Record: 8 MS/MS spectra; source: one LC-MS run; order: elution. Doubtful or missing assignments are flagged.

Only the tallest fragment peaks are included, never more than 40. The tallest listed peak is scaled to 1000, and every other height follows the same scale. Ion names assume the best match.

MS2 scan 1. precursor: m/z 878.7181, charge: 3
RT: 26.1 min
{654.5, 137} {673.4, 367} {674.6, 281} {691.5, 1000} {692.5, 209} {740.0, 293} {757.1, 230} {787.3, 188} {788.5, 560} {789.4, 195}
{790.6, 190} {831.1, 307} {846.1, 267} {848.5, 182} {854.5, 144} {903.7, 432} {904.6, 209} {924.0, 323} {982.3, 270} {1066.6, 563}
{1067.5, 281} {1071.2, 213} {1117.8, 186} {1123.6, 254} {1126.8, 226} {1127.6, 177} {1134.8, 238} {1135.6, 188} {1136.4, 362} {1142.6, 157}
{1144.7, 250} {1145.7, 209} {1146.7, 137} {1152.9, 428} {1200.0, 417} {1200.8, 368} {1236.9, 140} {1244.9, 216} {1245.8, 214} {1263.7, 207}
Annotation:
  788.5 y7
  903.7 y8
  1152.9 b19 2+
  1200.0 y20 2+
  673.4 y6
  924.0 b15 2+
  831.1 b13 2+
  846.1 y21 3+
  1123.6 b9
  1134.8 y10
  1244.9 b21 2+
  1071.2 y18 2+
  904.6 y8 iso1
  789.4 y7 iso1
  654.5 b5
Suggested sequence: VHKEC[Carbamidomethyl]C[Carbamidomethyl]HGDLLEC[Carbamidomethyl]ADDRADLAK and a sodium ion in place of a proton (+21.982 Da), position not fixed by the fragments
Conf.: 90%
Runners-up: -

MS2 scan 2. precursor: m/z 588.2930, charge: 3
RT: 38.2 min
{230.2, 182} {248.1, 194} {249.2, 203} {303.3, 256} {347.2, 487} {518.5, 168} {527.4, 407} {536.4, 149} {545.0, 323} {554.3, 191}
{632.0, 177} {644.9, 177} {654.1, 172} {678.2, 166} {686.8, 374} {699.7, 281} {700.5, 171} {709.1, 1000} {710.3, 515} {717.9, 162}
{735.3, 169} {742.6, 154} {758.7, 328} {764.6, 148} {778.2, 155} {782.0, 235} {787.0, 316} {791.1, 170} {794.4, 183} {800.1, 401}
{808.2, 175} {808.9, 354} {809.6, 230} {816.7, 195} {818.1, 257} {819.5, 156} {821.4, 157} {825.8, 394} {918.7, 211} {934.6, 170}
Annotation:
  709.1 b12 2+
  347.2 y3
  527.4 b9 2+
  800.1 b14-H2O 2+
  825.8 y14 2+
  808.9 b14 2+
  758.7 b13 2+
  782.0 y13 2+
  248.1 y2
  230.2 y2-H2O
  644.9 y11-H2O 2+
  654.1 y11 2+
  717.9 y12 2+
Suggested sequence: LSQKFPKADFTDVTK with a calcium ion in place of two protons (+37.947 Da) (unlocalised)
Conf.: 90%
Runners-up: -

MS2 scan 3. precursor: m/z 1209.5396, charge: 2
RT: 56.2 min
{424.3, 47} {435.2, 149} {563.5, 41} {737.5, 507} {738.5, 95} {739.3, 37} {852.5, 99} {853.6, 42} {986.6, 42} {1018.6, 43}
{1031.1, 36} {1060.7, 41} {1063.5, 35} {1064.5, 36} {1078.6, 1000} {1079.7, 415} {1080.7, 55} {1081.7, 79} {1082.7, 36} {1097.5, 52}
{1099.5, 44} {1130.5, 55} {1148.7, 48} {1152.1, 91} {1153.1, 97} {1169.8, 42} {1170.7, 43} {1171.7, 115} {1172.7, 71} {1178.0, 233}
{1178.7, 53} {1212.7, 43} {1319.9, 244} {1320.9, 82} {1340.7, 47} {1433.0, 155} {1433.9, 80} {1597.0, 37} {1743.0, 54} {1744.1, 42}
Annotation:
  1078.6 y9
  737.5 y6
  1079.7 y9 iso1
  1319.9 y11
  1433.0 y12
  435.2 y3
  852.5 y7
  738.5 y6 iso1
  1152.1 y20 2+
  1320.9 y11 iso1
  1433.9 y12 iso1
  1743.0 y14
  1340.7 b12
  1099.5 b10
  1212.7 b11
  1744.1 y14 iso1
  986.6 b9
  853.6 y7 iso1
  563.5 y4
  1060.7 y9-H2O
Suggested sequence: N[Deamidated]GGETSEM[Oxidation]YLIQPEDSSKPYR
Conf.: 75%
Runners-up: -

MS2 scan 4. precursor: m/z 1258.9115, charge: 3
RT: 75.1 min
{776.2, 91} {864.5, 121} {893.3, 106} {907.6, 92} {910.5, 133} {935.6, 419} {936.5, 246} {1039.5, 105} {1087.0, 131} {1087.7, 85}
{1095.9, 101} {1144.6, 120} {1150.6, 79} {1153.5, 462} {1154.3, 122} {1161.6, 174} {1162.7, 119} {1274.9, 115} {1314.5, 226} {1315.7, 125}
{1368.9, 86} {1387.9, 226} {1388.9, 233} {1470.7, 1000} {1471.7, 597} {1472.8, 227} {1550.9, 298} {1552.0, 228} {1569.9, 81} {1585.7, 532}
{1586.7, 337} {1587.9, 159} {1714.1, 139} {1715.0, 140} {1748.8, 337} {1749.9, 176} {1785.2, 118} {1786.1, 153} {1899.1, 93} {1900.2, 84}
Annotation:
  1470.7 y12
  1471.7 y12 iso1
  1585.7 y13
  1153.5 b18 2+
  935.6 b7
  1586.7 y13 iso1
  1748.8 y14
  1550.9 b12
  936.5 b7 iso1
  1388.9 b11 iso1
  1552.0 b12 iso1
  1387.9 b11
  1314.5 y10
  1749.9 y14 iso1
  1161.6 b9 or y28 3+
  910.5 y7
  1315.7 y10 iso1
  864.5 b6
  1039.5 y8
  1095.9 b17 2+
  1899.1 b15
  776.2 b12 2+
  1368.9 b22 2+
  1900.2 b15 iso1
  1150.6 y9-NH3
Suggested sequence: RHPYFYAPELLYYANKYN[Deamidated]GVFQEC[Carbamidomethyl]C[Carbamidomethyl]QAEDK
Conf.: 90%
Runners-up: RHPYFYAPELLYYANKYNGVFQEC[Carbamidomethyl]C[Carbamidomethyl]QAEDK as its M+1 isotope (10%)

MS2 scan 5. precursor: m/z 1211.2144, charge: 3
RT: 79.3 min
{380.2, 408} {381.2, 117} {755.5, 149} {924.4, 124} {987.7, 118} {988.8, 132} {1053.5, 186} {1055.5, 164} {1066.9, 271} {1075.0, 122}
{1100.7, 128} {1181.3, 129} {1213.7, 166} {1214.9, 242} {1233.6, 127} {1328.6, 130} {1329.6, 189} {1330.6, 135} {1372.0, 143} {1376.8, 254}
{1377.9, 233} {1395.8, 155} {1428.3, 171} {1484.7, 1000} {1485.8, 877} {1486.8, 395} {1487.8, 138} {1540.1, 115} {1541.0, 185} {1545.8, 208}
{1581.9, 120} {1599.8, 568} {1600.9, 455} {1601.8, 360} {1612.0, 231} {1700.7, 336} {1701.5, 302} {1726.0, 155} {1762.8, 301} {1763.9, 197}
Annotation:
  1484.7 y12
  1485.8 y12 iso1
  380.2 b3-H2O
  1376.8 b11-H2O
  1377.9 b11-H2O iso1
  1053.5 y8
  1213.7 b10-H2O
  1328.6 y10
  1181.3 y9
  924.4 y7
  1075.0 b17 2+
  381.2 b3-H2O iso1
Suggested sequence: HPYFYAPELLYYANKYNGVFQEC[Propionamide]C[Carbamidomethyl]QAEDK
Conf.: 35%
Runners-up: -

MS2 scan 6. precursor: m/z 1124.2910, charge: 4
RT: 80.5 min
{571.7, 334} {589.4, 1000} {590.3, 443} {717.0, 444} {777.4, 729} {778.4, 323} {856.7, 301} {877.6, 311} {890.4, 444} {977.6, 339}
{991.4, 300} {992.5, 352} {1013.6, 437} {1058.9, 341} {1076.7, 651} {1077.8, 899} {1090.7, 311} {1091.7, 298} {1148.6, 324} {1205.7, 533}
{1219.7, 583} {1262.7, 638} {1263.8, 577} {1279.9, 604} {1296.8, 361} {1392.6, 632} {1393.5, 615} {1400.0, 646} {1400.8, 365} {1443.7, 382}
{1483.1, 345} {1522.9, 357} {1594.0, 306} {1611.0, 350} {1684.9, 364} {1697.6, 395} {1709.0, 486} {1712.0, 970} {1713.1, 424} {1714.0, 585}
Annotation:
  589.4 y5
  1712.0 b14
  777.4 b6
  1076.7 y9
  1262.7 y11
  1392.6 y23 2+
  1279.9 y21 2+
  1219.7 b10
  1263.8 y11 iso1
  590.3 y5 iso1
  1713.1 b14 iso1
  1148.6 b19 2+
  778.4 b6 iso1
  856.7 b14 2+
  991.4 b8
Suggested sequence: R[Methyl]PC[Carbamidomethyl]FSDLTLDETYVPKPFDEKFFTFHADIC[Carbamidomethyl]TLPDTEK
Conf.: 20%
Runners-up: RPC[Carbamidomethyl]FSD[Methyl]LTLDETYVPKPFDEKFFTFHADIC[Carbamidomethyl]TLPDTEK (15%)
Positional isomers that this scan does not fully resolve.

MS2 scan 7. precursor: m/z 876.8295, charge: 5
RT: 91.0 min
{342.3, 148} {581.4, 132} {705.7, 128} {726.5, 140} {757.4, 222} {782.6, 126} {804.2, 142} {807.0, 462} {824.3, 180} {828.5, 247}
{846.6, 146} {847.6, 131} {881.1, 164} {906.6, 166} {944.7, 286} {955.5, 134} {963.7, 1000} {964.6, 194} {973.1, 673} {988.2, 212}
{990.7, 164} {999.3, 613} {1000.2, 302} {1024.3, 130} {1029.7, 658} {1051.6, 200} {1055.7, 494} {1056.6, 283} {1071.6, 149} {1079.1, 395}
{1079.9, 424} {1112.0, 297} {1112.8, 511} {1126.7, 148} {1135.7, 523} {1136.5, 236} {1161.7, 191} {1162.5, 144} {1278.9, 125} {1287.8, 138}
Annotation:
  963.7 y15 2+
  973.1 b17 2+
  1029.7 b18 2+
  999.3 y16 2+
  1135.7 b20 2+
  1055.7 y17 2+
  807.0 b14 2+
  1079.1 b19 2+
  1112.0 y18 2+
  944.7 b16 2+
  757.4 y6-NH3 or b20 3+
  1161.7 y19 2+
  824.3 b7-NH3
  1126.7 b20-H2O 2+
  846.6 y13 2+
  955.5 b8
  782.6 y12 2+
Suggested sequence: SEIAHRFNDLGEENFQGLVLIAFSQYLQQC[Carbamidomethyl]PFDEHVK as its M+1 isotope
Conf.: 80%
Runners-up: -

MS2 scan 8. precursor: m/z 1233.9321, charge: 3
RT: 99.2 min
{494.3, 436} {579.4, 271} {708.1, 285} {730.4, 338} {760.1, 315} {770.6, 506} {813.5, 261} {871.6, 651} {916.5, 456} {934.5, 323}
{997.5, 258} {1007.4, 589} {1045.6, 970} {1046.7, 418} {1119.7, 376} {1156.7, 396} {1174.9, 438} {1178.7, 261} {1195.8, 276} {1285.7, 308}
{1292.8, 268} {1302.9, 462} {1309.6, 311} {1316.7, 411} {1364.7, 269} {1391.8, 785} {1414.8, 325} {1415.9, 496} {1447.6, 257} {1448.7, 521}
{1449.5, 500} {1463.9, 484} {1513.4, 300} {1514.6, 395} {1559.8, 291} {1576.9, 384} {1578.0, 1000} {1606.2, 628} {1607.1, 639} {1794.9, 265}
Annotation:
  1578.0 y12
  1045.6 y8
  871.6 y7
  1606.2 y27 2+
  1448.7 y24 2+
  1463.9 b25 2+ or b13
  1046.7 y8 iso1
  1156.7 y9-NH3
  1576.9 b14
  1414.8 y11
  1559.8 b14-NH3 or y12-H2O
  708.1 y11 2+
  1364.7 b12
Suggested sequence: FNDLGEENFQGLVLIAFSQYLQQC[Propionamide]PFDEHVK
Conf.: 35%
Runners-up: -

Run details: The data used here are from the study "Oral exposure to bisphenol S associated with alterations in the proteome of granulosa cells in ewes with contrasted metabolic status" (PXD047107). Sample source (organism): Ovis aries. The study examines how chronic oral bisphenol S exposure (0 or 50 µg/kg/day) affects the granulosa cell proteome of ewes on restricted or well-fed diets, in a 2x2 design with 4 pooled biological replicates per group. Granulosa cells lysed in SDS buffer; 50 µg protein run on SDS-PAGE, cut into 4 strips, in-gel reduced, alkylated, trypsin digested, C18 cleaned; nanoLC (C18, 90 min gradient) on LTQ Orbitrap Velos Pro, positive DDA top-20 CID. Recorded for this sample: strain: Ile-de-France; material: granulosa cells from preovulatory follicles; fraction: gel band 2. The proteins were cleaved with trypsin. Mass spectrometer used: LTQ Orbitrap Velos. MS2 resolution: low (0.5 m/z tolerance).